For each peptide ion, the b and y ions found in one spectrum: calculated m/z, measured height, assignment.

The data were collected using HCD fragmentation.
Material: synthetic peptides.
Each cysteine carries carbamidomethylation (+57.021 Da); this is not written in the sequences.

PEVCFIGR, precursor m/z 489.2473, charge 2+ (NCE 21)
	ion 175.1190: 2 = y1
	ion 227.1026: 66 = b2
	ion 232.1404: 11 = y2
	ion 326.1711: 24 = b3
	ion 345.2245: 7 = y3
	ion 376.1996: 5 = y6^2
	ion 486.2017: 6 = b4
	ion 492.2929: 15 = y4
	ion 633.2701: 4 = b5
	ion 652.3235: 51 = y5
	ion 746.3542: 5 = b6
	ion 751.3920: 100 = y6
	ion 880.4346: 34 = y7

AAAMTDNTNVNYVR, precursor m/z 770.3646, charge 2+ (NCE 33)
	ion 143.0815: 41 = b2
	ion 175.1190: 27 = y1
	ion 214.1186: 99 = b3
	ion 274.1874: 15 = y2
	ion 345.1591: 7 = b4
	ion 437.2507: 17 = y3
	ion 446.2068: 3 = b5
	ion 551.2936: 40 = y4
	ion 650.3621: 19 = y5
	ion 764.4050: 38 = y6
	ion 776.3243: 2 = b8
	ion 865.4526: 33 = y7
	ion 979.4955: 50 = y8
	ion 989.4357: 1 = b10
	ion 1094.5225: 69 = y9
	ion 1195.5702: 100 = y10
	ion 1326.6107: 24 = y11
	ion 1397.6478: 8 = y12

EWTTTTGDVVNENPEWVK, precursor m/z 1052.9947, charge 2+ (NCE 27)
	ion 147.1128: 15 = y1
	ion 246.1812: 23 = y2
	ion 316.1292: 38 = b2
	ion 417.1768: 31 = b3
	ion 432.2605: 31 = y3
	ion 658.3559: 100 = y5
	ion 772.3988: 38 = y6
	ion 794.3861: 15 = y14^2
	ion 892.3683: 15 = b8
	ion 901.4414: 15 = y7
	ion 1015.4843: 85 = y8
	ion 1114.5527: 85 = y9
	ion 1213.6212: 46 = y10
	ion 1328.6481: 38 = y11
	ion 1385.6696: 92 = y12
	ion 1486.7173: 77 = y13
	ion 1587.7649: 46 = y14
	ion 1688.8126: 31 = y15
	ion 1789.8602: 15 = y16

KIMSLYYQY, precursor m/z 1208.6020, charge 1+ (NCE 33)
	ion 242.1863: 9 = b2
	ion 310.1397: 19 = y2
	ion 373.2268: 21 = b3
	ion 460.2588: 21 = b4
	ion 473.2031: 14 = y3
	ion 573.3429: 66 = b5
	ion 736.4062: 100 = b6
	ion 899.4695: 68 = b7
	ion 1027.5281: 42 = b8

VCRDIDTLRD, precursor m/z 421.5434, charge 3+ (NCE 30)
	ion 266.1208: 11 = b4^2
	ion 290.1459: 4 = y2
	ion 380.1763: 2 = b6^2
	ion 403.2299: 11 = y3
	ion 502.2620: 12 = y8^2
	ion 504.2776: 31 = y4
	ion 531.2344: 15 = b4
	ion 582.2773: 100 = y9^2
	ion 619.3046: 22 = y5
	ion 644.3185: 2 = b5
	ion 732.3887: 2 = y6
	ion 759.3454: 3 = b6
	ion 847.4156: 2 = y7

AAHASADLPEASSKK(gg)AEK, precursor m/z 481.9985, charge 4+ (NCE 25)
	ion 147.1128: 1 = y1
	ion 280.1404: 1 = b3
	ion 312.6404: 4 = b7^2
	ion 351.1775: 2 = b4
	ion 369.1825: 3 = b8^2
	ion 396.8788: 54 = y10^3
	ion 434.5735: 1 = y11^3
	ion 438.2096: 2 = b5
	ion 446.2484: 2 = y7^2
	ion 481.7669: 11 = y8^2
	ion 509.2467: 2 = b6
	ion 546.2882: 11 = y9^2
	ion 589.3304: 1 = y4
	ion 594.8146: 100 = y10^2
	ion 624.2736: 45 = b7
	ion 651.3566: 2 = y11^2
	ion 708.8701: 1 = y12^2
	ion 737.3577: 14 = b8
	ion 962.5266: 3 = y8

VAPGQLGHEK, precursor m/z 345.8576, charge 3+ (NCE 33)
	ion 147.1128: 22 = y1
	ion 171.1128: 55 = b2
	ion 207.1108: 7 = y3^2
	ion 235.6215: 3 = y4^2
	ion 268.1656: 1 = b3
	ion 276.1554: 30 = y2
	ion 292.1635: 2 = y5^2
	ion 356.1928: 3 = y6^2
	ion 384.7036: 10 = y7^2
	ion 413.2143: 48 = y3
	ion 433.2299: 34 = y8^2
	ion 453.2456: 6 = b5
	ion 470.2358: 84 = y4
	ion 583.3198: 68 = y5
	ion 711.3784: 8 = y6
	ion 768.3999: 100 = y7
	ion 865.4526: 2 = y8

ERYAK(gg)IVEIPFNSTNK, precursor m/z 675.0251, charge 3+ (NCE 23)
	ion 286.1510: 1 = b2
	ion 381.6983: 3 = b5^2
	ion 404.2034: 28 = y7^2
	ion 438.2403: 8 = b6^2
	ion 449.2354: 1 = y4
	ion 460.7455: 5 = y8^2
	ion 487.7745: 16 = b7^2
	ion 520.2514: 4 = b4
	ion 552.2958: 34 = b8^2
	ion 563.2784: 3 = y5
	ion 574.8010: 1 = y10^2
	ion 608.8379: 36 = b9^2
	ion 657.3643: 2 = b10^2
	ion 710.3468: 5 = y6
	ion 762.3893: 6 = b5
	ion 807.3995: 100 = y7
	ion 875.4734: 10 = b6
	ion 920.4836: 14 = y8
	ion 974.5418: 4 = b7
	ion 1049.5262: 22 = y9
	ion 1103.5844: 11 = b8
	ion 1148.5946: 7 = y10
	ion 1216.6685: 10 = b9
	ion 1261.6787: 1 = y11

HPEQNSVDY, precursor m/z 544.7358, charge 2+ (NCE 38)
	ion 182.0812: 100 = y1
	ion 235.1190: 65 = b2
	ion 246.6137: 2 = b4^2
	ion 297.1081: 42 = y2
	ion 347.1512: 8 = b6^2
	ion 364.1616: 6 = b3
	ion 492.2201: 18 = b4
	ion 606.2631: 15 = b5
	ion 693.2951: 13 = b6
	ion 792.3635: 4 = b7
	ion 907.3904: 4 = b8

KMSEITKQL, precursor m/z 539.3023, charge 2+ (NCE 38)
	ion 132.1019: 28 = y1
	ion 260.1427: 22 = b2
	ion 260.1605: 33 = y2
	ion 347.1747: 11 = b3
	ion 388.2554: 61 = y3
	ion 409.7346: 11 = y7^2
	ion 473.7549: 17 = b8^2
	ion 476.2173: 28 = b4
	ion 489.3031: 39 = y4
	ion 589.3014: 56 = b5
	ion 602.3872: 11 = y5
	ion 690.3491: 50 = b6
	ion 818.4440: 100 = b7
	ion 949.5023: 11 = y8

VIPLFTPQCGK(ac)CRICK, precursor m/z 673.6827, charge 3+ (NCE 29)
	ion 147.1128: 6 = y1
	ion 213.1598: 17 = b2
	ion 307.1435: 6 = y2
	ion 310.2125: 1 = b3
	ion 482.2468: 2 = y7^2
	ion 562.2621: 1 = y8^2
	ion 626.2914: 2 = y9^2
	ion 674.8177: 100 = y10^2
	ion 725.3416: 42 = y11^2
	ion 736.3593: 6 = y5
	ion 798.8758: 98 = y12^2
	ion 855.4178: 31 = y13^2
	ion 903.9442: 69 = y14^2
	ion 963.4863: 4 = y7
	ion 1123.5170: 7 = y8
	ion 1251.5754: 3 = y9
	ion 1348.6283: 18 = y10
	ion 1449.6759: 3 = y11

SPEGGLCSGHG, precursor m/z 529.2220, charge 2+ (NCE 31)
	ion 185.0921: 40 = b2
	ion 213.0982: 13 = y2
	ion 259.0948: 1 = y5^2
	ion 270.1197: 9 = y3
	ion 314.1347: 19 = b3
	ion 315.6368: 2 = y6^2
	ion 357.1517: 14 = y4
	ion 371.1561: 5 = b4
	ion 428.1776: 4 = b5
	ion 437.1796: 2 = y9^2
	ion 485.7060: 100 = y10^2
	ion 491.7060: 5 = b10^2
	ion 517.1824: 24 = y5
	ion 541.2617: 3 = b6
	ion 630.2664: 7 = y6
	ion 687.2879: 17 = y7
	ion 744.3093: 66 = y8
	ion 845.3458: 2 = b9
	ion 873.3519: 39 = y9
	ion 970.4047: 1 = y10

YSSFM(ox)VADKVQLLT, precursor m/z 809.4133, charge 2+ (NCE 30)
	ion 120.0655: 18 = y1
	ion 233.1496: 100 = y2
	ion 251.1026: 58 = b2
	ion 338.1347: 22 = b3
	ion 474.2922: 12 = y4
	ion 485.2031: 19 = b4
	ion 523.2366: 19 = b9^2
	ion 567.3154: 19 = y10^2
	ion 572.7708: 40 = b10^2
	ion 632.2385: 38 = b5
	ion 636.8001: 96 = b11^2
	ion 693.3421: 31 = b12^2
	ion 701.4556: 12 = y6
	ion 731.3069: 48 = b6
	ion 802.3440: 30 = b7
	ion 816.4825: 30 = y7
	ion 887.5197: 57 = y8
	ion 917.3710: 42 = b8
	ion 986.5881: 33 = y9
	ion 1045.4659: 30 = b9
	ion 1133.6234: 24 = y10
	ion 1144.5343: 61 = b10
	ion 1272.5929: 77 = b11
	ion 1385.6770: 43 = b12